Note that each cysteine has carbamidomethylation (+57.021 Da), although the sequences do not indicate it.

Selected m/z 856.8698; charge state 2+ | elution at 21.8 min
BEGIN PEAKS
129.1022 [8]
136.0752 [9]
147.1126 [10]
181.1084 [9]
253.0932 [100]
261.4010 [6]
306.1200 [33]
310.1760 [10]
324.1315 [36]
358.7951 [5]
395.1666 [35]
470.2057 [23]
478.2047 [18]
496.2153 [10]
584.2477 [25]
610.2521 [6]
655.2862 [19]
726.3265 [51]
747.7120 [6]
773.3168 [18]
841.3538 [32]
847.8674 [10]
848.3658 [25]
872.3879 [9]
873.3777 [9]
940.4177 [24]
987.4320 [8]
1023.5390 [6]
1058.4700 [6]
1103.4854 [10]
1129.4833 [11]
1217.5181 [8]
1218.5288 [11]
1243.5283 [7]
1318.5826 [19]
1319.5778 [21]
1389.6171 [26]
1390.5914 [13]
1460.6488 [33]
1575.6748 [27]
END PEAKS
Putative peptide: HDAATNYVDAANCYK (99%)
Calculated mass: 1711.7260 Da | Mass error: -0.6 ppm | Organism: Nezara viridula
Peak annotations: 129.1022 y1-H2O, 136.0752 immonium Y, 147.1126 y1, 253.0932 b2, 306.1200 b3-H2O, 310.1760 y2, 324.1315 b3, 395.1666 b4, 470.2057 y3, 478.2047 b5-H2O, 496.2153 b5, 584.2477 y4, 610.2521 b6, 655.2862 y5, 726.3265 y6, 773.3168 b7, 841.3538 y7, 847.8674 prec-H2O²⁺, 848.3658 prec-NH3²⁺, 872.3879 b8, 940.4177 y8, 987.4320 b9, 1058.4700 b10, 1103.4854 y9, 1129.4833 b11, 1217.5181 y10, 1218.5288 y10 iso1, 1243.5283 b12, 1318.5826 y11, 1319.5778 y11 iso1, 1389.6171 y12, 1460.6488 y13, 1575.6748 y14

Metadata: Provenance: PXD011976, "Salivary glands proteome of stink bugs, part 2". The sample originates from Nezara viridula. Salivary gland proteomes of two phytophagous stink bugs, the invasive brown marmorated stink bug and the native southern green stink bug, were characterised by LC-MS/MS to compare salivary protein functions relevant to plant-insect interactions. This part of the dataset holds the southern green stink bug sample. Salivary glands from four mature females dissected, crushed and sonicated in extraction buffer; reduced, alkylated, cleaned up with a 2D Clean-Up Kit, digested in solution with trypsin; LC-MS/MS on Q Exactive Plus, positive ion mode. Sample conditions: material: salivary glands; sex and stage: mature female; extract: soluble protein extract, trypsin digest. Protease for the digest: trypsin. Instrument of acquisition: Q Exactive Plus.